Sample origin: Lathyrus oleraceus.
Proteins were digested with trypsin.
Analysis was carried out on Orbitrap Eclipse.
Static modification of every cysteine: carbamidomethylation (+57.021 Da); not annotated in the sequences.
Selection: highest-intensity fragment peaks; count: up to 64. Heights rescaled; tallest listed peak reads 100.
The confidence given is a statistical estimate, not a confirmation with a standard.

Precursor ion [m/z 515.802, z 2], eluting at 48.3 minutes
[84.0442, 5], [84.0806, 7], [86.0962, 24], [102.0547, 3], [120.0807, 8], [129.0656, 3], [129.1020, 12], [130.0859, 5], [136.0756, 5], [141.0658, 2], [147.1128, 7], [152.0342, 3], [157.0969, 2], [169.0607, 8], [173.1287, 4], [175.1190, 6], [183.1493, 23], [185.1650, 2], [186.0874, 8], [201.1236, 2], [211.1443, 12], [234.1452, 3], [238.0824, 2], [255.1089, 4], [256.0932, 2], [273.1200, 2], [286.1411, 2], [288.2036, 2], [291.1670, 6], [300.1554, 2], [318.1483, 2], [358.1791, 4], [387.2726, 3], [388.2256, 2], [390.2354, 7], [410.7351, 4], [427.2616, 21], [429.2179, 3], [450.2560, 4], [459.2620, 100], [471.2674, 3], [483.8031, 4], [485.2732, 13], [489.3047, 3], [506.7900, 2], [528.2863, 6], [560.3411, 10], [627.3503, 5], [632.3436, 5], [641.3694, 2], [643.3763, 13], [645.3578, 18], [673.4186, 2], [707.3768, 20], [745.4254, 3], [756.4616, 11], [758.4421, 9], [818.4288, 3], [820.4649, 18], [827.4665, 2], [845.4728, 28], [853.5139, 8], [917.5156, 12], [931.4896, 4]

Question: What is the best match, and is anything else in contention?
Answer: IPLM[+15.9949]AVVGSK
Estimated probability: 99%
Other possibilities: nothing close

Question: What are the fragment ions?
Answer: {"84.0806": "imm. K-NH3", "86.0962": "imm. L/I", "129.1020": "y1-H2O+", "130.0859": "y1-NH3+", "147.1128": "y1+", "157.0969": "VG internal", "183.1493": "a2+", "211.1443": "b2+", "234.1452": "y2+", "291.1670": "y3+", "318.1483": "M[+15.9949]AV internal", "358.1791": "PLM[+15.9949] internal", "390.2354": "y4+", "410.7351": "y8++", "427.2616": "y9-CH4SO++", "429.2179": "PLM[+15.9949]A internal", "450.2560": "y9-H2O++", "459.2620": "y9++", "471.2674": "b4+", "483.8031": "precursor-CH4SO++", "489.3047": "y5+", "528.2863": "PLM[+15.9949]AV internal", "560.3411": "y6+", "627.3503": "PLM[+15.9949]AVV internal", "641.3694": "b6+", "643.3763": "y7-CH4SO+", "707.3768": "y7+", "756.4616": "y8-CH4SO+", "820.4649": "y8+", "853.5139": "y9-CH4SO+", "917.5156": "y9+"}